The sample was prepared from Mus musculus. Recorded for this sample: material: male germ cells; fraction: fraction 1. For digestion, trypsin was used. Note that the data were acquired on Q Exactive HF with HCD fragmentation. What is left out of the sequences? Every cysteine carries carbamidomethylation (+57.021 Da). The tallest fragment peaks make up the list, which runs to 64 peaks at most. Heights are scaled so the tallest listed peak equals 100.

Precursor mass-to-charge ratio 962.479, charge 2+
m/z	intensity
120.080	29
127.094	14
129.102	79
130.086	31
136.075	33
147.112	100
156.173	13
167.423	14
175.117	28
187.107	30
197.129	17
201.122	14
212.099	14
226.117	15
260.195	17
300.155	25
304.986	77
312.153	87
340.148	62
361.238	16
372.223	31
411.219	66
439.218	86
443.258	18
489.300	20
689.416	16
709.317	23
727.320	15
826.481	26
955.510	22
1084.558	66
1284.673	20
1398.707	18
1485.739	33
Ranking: {"[-17.0265]-QDIVSNSLEEHTVQTLK": 0.99}
Modifications: cyclisation to pyroglutamate on the N-terminus
Molecular formula: C82H134N22O31
Calculated monoisotopic mass: 1922.9585 Da
Share of listed intensity explained: 72%
Cleavages seen: 13 of 16
From protein: Histone-lysine N-methyltransferase SETD2 (Setd2, E9Q5F9)
Protein's organism: Mus musculus
Peak identities: 147.112 is y1+, 260.195 is y2+, 361.238 is y3+, 489.300 is y4+, 689.416 is y6+, 826.481 is y7+, 955.510 is y8+, 1084.558 is y9+, 1284.673 is y11+, 1398.707 is y12+, 1485.739 is y13+, 340.148 is b3+, 439.218 is b4+, 727.320 is b7+, 129.102 is y1-H2O+, 130.086 is y1-NH3+, 709.317 is b7-H2O+, 312.153 is a3+, 411.219 is a4+, 187.107 is internal VS, 201.122 is internal SL